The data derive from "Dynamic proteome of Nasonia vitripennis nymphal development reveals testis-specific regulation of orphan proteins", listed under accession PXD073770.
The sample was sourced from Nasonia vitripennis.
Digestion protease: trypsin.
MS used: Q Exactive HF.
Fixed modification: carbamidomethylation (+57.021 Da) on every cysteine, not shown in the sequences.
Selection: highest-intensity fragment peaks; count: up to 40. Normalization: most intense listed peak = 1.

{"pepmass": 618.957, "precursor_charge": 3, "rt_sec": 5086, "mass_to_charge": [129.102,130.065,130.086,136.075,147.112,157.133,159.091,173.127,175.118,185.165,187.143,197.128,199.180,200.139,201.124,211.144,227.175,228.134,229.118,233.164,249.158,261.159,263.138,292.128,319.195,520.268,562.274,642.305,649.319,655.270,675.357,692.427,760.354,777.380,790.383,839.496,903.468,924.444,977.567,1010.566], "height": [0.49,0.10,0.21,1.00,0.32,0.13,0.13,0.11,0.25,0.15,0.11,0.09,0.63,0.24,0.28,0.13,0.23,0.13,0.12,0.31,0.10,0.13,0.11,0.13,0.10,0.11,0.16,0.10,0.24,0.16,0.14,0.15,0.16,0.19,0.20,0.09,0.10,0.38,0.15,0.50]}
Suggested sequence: YQEAYYIFQEMIEK, good, 90%
Formula: C87H123N17O26S
Matched intensity: 38%
Bond coverage: 6 of 13
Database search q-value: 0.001
From protein: Coatomer subunit epsilon (100113719, A0A7M7LJG4)
Species: Nasonia vitripennis
Measured neutral mass: 1853.849 Da
Annotated peaks:
* 147.112 = y1
* 649.319 = y5
* 777.380 = y6
* 924.444 = y7
* 292.128 = b2
* 655.270 = b5
* 129.102 = y1-H2O
* 130.086 = y1-NH3
* 760.354 = y6-NH3
* 136.075 = imm. Y